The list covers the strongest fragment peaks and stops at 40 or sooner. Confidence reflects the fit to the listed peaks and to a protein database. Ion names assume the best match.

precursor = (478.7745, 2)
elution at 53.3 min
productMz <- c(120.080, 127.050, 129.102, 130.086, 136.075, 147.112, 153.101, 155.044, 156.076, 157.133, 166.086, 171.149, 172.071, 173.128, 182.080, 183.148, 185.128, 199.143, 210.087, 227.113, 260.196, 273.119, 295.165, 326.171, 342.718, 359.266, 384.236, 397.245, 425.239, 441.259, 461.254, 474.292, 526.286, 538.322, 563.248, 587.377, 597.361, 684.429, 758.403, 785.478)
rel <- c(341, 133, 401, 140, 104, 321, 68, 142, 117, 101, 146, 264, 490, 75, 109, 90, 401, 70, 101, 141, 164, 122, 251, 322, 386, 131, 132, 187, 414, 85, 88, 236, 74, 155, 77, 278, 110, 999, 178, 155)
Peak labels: 147.112 y1+ +K; 260.196 y2+ +I; 359.266 y3+ +V; 474.292 y4+ +D; 587.377 y5+ +L; 684.429 y6+ +P; 342.718 y6++; 785.478 y7+ +T; 172.071 b2+ +GN; 273.119 b3+ +T; 129.102 y1-H2O+; 130.086 y1-NH3+; 384.236 y7-H2O++; 441.259 y8-H2O++; 155.044 b2-NH3+; 326.171 internal PLD; 425.239 internal PLDV; 538.322 internal PLDVI
Candidate peptides: {"GNTPLDVIK": "99%"}
Modifications: none; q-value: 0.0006; Protein match: Tricarboxylate transport protein, mitochondrial (SLC25A1, P53007); Protein positions: 237-245; Neutral mass: 955.534 Da

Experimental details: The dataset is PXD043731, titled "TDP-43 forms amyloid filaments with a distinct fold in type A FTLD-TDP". Species sampled: Homo sapiens. The study determines cryo-EM structures of assembled TDP-43 filaments from prefrontal cortex of individuals with type A FTLD-TDP. Mass spectrometry of the sarkosyl-insoluble, pronase-treated filament fraction was used to identify post-translational modifications of assembled TDP-43. The two runs are STAGE-tip fractions of chymotryptic digests; there is no control group. Proteolysis: chymotrypsin. Instrument used: Orbitrap Eclipse. Fragmentation used: HCD.